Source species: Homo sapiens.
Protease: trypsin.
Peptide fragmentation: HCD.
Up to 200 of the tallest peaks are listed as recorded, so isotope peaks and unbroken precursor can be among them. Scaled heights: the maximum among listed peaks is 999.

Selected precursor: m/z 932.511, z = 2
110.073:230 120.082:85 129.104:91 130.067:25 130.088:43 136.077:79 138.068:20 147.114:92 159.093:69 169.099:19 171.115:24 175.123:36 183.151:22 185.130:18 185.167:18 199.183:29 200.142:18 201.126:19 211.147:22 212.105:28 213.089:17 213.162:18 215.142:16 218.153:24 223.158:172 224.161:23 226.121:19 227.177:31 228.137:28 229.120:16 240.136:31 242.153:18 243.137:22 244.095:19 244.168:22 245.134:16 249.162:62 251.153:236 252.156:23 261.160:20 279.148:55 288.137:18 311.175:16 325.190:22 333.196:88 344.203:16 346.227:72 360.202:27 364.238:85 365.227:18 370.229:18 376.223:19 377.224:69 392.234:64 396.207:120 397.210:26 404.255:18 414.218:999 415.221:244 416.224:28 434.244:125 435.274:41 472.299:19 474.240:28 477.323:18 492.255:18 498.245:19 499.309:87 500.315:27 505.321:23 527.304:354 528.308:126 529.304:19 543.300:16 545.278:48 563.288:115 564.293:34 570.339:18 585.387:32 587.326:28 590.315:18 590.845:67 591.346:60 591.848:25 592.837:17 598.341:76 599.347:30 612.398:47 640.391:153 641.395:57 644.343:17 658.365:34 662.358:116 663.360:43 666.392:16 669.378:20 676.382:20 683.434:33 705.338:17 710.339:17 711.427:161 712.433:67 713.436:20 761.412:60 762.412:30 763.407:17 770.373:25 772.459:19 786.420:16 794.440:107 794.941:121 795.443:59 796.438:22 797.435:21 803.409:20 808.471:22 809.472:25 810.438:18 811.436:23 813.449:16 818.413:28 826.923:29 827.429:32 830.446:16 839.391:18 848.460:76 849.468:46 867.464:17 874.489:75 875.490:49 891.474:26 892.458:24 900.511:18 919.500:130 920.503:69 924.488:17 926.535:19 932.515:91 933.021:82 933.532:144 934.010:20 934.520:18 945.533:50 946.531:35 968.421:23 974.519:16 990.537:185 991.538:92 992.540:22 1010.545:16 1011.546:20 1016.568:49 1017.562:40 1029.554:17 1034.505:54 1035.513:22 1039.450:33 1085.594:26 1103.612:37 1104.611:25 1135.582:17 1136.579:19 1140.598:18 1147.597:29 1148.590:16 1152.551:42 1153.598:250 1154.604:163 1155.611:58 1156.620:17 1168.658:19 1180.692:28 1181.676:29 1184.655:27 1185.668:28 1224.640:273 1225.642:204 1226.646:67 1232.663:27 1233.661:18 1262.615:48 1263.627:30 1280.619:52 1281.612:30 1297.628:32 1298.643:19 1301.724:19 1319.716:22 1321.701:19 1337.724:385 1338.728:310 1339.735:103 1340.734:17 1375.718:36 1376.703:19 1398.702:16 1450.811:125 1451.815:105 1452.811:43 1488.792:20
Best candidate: YIHILAYAASVVETWK
Probability correct: 99%
Molecular formula: C90H134N20O23 | Calculated mass: 1862.9931 Da | Backbone bonds with an ion: 13 of 15 | Protein: Negative elongation factor C/D (NELFCD, Q8IXH7) | Residues: 356-371
Annotated peaks:
b3 414.218
y12 1337.724
b4 527.304
y12 13C 1338.728
y11 1224.640
y10 1153.598
internal SVVE 415.221
internal IH 251.153
immonium H 110.073
y11 13C 1225.642
y9 990.537
internal IH-CO 223.158
y10 13C 1154.604
b6 711.427
b5 640.391
y8 919.500
b4 13C 528.308
y3 434.244
y13 1450.811
y14^2 13C 794.941
b3-H2O 396.207
y5 662.358
y4 563.288
y14^2 794.440
y13 13C 1451.815
y12 13C2 1339.735
y1 147.114
y9 13C 991.538
prec^2 932.515
y1-H2O 129.104
y2 333.196
a4 499.309
internal IHI 364.238
prec^2 13C 933.021
immonium Y 136.077
y7 848.460
b7 874.489
immonium W 159.093
y8 13C 920.503
b6 13C 712.433
y11 13C2 1226.646
a2 249.162
y14^2 13C2 795.443
y10 13C2 1155.611
b5 13C 641.395
b8 945.533
b7 13C 875.490
b9 1016.568
y4-H2O 545.278
a5 612.398
y7 13C 849.468
y13 13C2 1452.811
y1-NH3 130.088
y5 13C 663.360
internal HILA 435.274
b8 13C 946.531
y4 13C 564.293
a6 683.434
internal IL 227.177
internal IL-CO 199.183
internal SVVE 13C 416.224
b11-H2O 13C 1185.668
b11-H2O 1184.655
a4 13C 500.315
b3-H2O 13C 397.210
b10-H2O 1085.594
internal IH 13C 252.156
internal IH-CO 13C 224.161
y12-H2O 1319.716
y9 13C2 992.540
b6 13C2 713.436
y10-NH3 1136.579
internal VE-CO 201.126
internal IHIL 477.323
internal TW 288.137
internal LA 185.130
y10 13C3 1156.620
b11-H2O^2 592.837
y12 13C3 1340.734
y10-H2O 1135.582
y5-H2O 644.343
b10-H2O^2 543.300
internal VE 229.120
y7-H2O 830.446